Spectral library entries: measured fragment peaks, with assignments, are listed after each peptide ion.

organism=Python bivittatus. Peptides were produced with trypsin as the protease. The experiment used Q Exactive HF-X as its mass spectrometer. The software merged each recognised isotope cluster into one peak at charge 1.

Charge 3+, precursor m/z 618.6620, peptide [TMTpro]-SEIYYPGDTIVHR
mass 110.072 | rel 10.5 | assignment immonium H; mass 119.049 | rel 6.4; mass 136.076 | rel 100.0 | assignment immonium Y; mass 175.119 | rel 15.3 | assignment y1; mass 230.170 | rel 6.5; mass 270.109 | rel 8.4 | assignment PGD internal; mass 295.151 | rel 3.7 | assignment y2-17; mass 305.214 | rel 7.9 | assignment tag ion
mass 312.178 | rel 4.5 | assignment y2; mass 323.225 | rel 6.7; mass 392.246 | rel 5.0 | assignment b1; mass 404.283 | rel 8.2; mass 411.246 | rel 7.8 | assignment y3; mass 418.299 | rel 5.0; mass 447.743 | rel 6.0 | assignment y8^2; mass 451.320 | rel 5.1
mass 493.294 | rel 3.6 | assignment a2; mass 521.289 | rel 35.6 | assignment b2; mass 524.331 | rel 4.4 | assignment y4; mass 588.406 | rel 4.4; mass 606.378 | rel 10.5 | assignment a3; mass 607.421 | rel 4.6; mass 625.378 | rel 20.1 | assignment y5; mass 634.373 | rel 58.3 | assignment b3
mass 740.406 | rel 7.8 | assignment y6; mass 769.442 | rel 9.7 | assignment a4; mass 797.433 | rel 61.0 | assignment b4; mass 815.531 | rel 3.4; mass 877.456 | rel 3.7 | assignment y8-17; mass 894.480 | rel 58.1 | assignment y8; mass 961.504 | rel 3.3; mass 1057.544 | rel 5.0 | assignment b6
mass 1058.671 | rel 7.3; mass 1062.685 | rel 8.9; mass 1082.571 | rel 6.7; mass 1218.807 | rel 17.1; mass 1236.827 | rel 3.8; mass 1237.689 | rel 8.8; mass 1693.917 | rel 3.6; mass 1698.933 | rel 5.2
Assignment confidence: confident

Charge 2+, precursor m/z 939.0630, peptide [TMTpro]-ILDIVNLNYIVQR
mass 110.072 | rel 15.9; mass 120.081 | rel 20.5; mass 136.076 | rel 22.4 | assignment immonium Y; mass 155.070 | rel 6.1; mass 175.119 | rel 16.7 | assignment y1; mass 230.170 | rel 13.4; mass 233.180 | rel 6.4; mass 254.150 | rel 18.6
mass 305.214 | rel 21.1 | assignment tag ion; mass 323.226 | rel 9.5; mass 367.234 | rel 6.5; mass 388.289 | rel 4.1; mass 390.303 | rel 11.3 | assignment a1; mass 418.298 | rel 22.4 | assignment b1; mass 451.320 | rel 30.9; mass 468.278 | rel 4.6
mass 496.277 | rel 5.5; mass 531.382 | rel 6.0 | assignment b2; mass 543.349 | rel 3.6; mass 580.364 | rel 3.5; mass 646.410 | rel 20.3 | assignment b3; mass 654.357 | rel 3.5; mass 677.414 | rel 4.8; mass 759.494 | rel 7.0 | assignment b4
mass 858.560 | rel 7.3 | assignment b5; mass 867.471 | rel 7.3; mass 905.520 | rel 3.5 | assignment y7; mass 930.550 | rel 5.5 | assignment parent-17^2; mass 972.607 | rel 3.7 | assignment b6; mass 1019.563 | rel 10.9 | assignment y8; mass 1118.632 | rel 11.0 | assignment y9; mass 1231.715 | rel 31.1 | assignment y10
mass 1267.669 | rel 13.4; mass 1346.741 | rel 14.6 | assignment y11; mass 1459.824 | rel 27.1 | assignment y12; mass 1572.912 | rel 6.8; mass 1699.967 | rel 5.6; mass 1715.978 | rel 53.1; mass 1720.997 | rel 84.1; mass 1877.115 | rel 100.0 | assignment parent
Assignment confidence: confident

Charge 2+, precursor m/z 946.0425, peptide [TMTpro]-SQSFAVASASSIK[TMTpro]
mass 230.170 | rel 26.1; mass 232.177 | rel 8.4; mass 233.180 | rel 13.8; mass 305.214 | rel 23.9 | assignment tag ion; mass 388.288 | rel 9.2; mass 392.246 | rel 22.7 | assignment b1; mass 451.320 | rel 73.0 | assignment y1; mass 520.305 | rel 17.3 | assignment b2
mass 564.404 | rel 18.6 | assignment y2; mass 600.376 | rel 7.7; mass 607.337 | rel 25.1 | assignment b3; mass 651.436 | rel 21.6 | assignment y3; mass 726.410 | rel 16.7 | assignment a4; mass 736.396 | rel 9.5 | assignment b4-18; mass 738.468 | rel 24.2 | assignment y4; mass 754.406 | rel 37.4 | assignment b4
mass 797.449 | rel 7.9 | assignment a5; mass 809.505 | rel 16.3 | assignment y5; mass 825.443 | rel 73.0 | assignment b5; mass 896.536 | rel 32.1 | assignment y6; mass 924.511 | rel 29.8 | assignment b6; mass 925.514 | rel 34.3 | assignment b6 13C; mass 967.574 | rel 20.3 | assignment y7; mass 968.577 | rel 26.5
mass 995.548 | rel 13.5 | assignment b7; mass 996.551 | rel 26.4; mass 1066.645 | rel 15.6 | assignment y8; mass 1082.580 | rel 18.5 | assignment b8; mass 1135.607 | rel 11.9 | assignment b9-18; mass 1137.682 | rel 16.4 | assignment y9; mass 1153.618 | rel 8.6 | assignment b9; mass 1240.650 | rel 13.0 | assignment b10
mass 1293.680 | rel 14.8; mass 1309.673 | rel 11.9 | assignment b11-18; mass 1423.760 | rel 10.1; mass 1717.942 | rel 11.1; mass 1730.943 | rel 48.4; mass 1735.963 | rel 67.7; mass 1874.066 | rel 9.5; mass 1892.082 | rel 100.0
Assignment confidence: confident

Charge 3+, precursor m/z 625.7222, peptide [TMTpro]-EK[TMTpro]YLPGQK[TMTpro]
mass 110.072 | rel 27.4; mass 120.081 | rel 12.8; mass 136.076 | rel 11.4 | assignment immonium Y; mass 174.103 | rel 12.0; mass 175.119 | rel 22.9; mass 230.170 | rel 29.5; mass 232.177 | rel 10.5; mass 233.180 | rel 19.0
mass 274.188 | rel 10.6; mass 305.215 | rel 32.5 | assignment tag ion; mass 323.225 | rel 27.9; mass 388.288 | rel 21.8; mass 420.242 | rel 9.1; mass 451.320 | rel 42.4 | assignment y1; mass 572.318 | rel 12.1; mass 636.401 | rel 20.0 | assignment y3
mass 733.453 | rel 100.0 | assignment y4; mass 799.444 | rel 9.3; mass 831.478 | rel 10.4; mass 846.540 | rel 10.9 | assignment y5; mass 867.507 | rel 14.5; mass 869.487 | rel 8.2; mass 873.507 | rel 12.6; mass 954.581 | rel 8.0
mass 981.572 | rel 32.3; mass 987.588 | rel 12.7; mass 1001.628 | rel 21.0 | assignment a3; mass 1029.624 | rel 59.2 | assignment b3; mass 1089.572 | rel 22.1; mass 1092.581 | rel 8.6; mass 1094.588 | rel 37.4; mass 1114.715 | rel 26.1 | assignment a4
mass 1142.707 | rel 52.5 | assignment b4; mass 1250.714 | rel 63.5; mass 1552.883 | rel 44.7; mass 1563.917 | rel 20.2; mass 1714.017 | rel 62.4; mass 1719.031 | rel 63.1; mass 1875.153 | rel 58.2 | assignment parent; mass 2343.254 | rel 8.0
Assignment confidence: confident

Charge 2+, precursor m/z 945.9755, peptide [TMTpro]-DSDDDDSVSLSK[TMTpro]
mass 174.160 | rel 2.8; mass 230.170 | rel 12.6; mass 233.180 | rel 5.0; mass 305.214 | rel 7.9 | assignment tag ion; mass 323.225 | rel 2.7; mass 388.288 | rel 3.2; mass 420.242 | rel 13.7 | assignment b1; mass 451.320 | rel 16.3 | assignment y1
mass 538.352 | rel 19.5 | assignment y2; mass 622.300 | rel 9.0 | assignment b3; mass 651.436 | rel 7.6 | assignment y3; mass 737.328 | rel 9.1 | assignment b4; mass 738.468 | rel 19.7 | assignment y4; mass 837.536 | rel 4.1 | assignment y5; mass 847.429 | rel 5.5; mass 852.354 | rel 10.5 | assignment b5
mass 875.438 | rel 3.3; mass 924.569 | rel 15.0 | assignment y6; mass 967.381 | rel 18.0 | assignment b6; mass 1036.404 | rel 3.1 | assignment b7-18; mass 1039.596 | rel 7.6 | assignment y7; mass 1054.414 | rel 8.8 | assignment b7; mass 1125.487 | rel 3.4 | assignment a8; mass 1135.472 | rel 5.1 | assignment b8-18
mass 1153.482 | rel 8.6 | assignment b8; mass 1154.622 | rel 5.7 | assignment y8; mass 1222.503 | rel 5.8 | assignment b9-18; mass 1240.514 | rel 8.1 | assignment b9; mass 1269.651 | rel 4.9 | assignment y9; mass 1335.587 | rel 5.9 | assignment b10-18; mass 1353.599 | rel 4.7 | assignment b10; mass 1440.633 | rel 3.4 | assignment b11
mass 1471.708 | rel 6.1 | assignment y11; mass 1661.781 | rel 3.1; mass 1711.794 | rel 4.7; mass 1716.807 | rel 10.7; mass 1729.804 | rel 21.5; mass 1734.821 | rel 43.6; mass 1872.934 | rel 10.8; mass 1890.940 | rel 100.0 | assignment parent
Assignment confidence: confident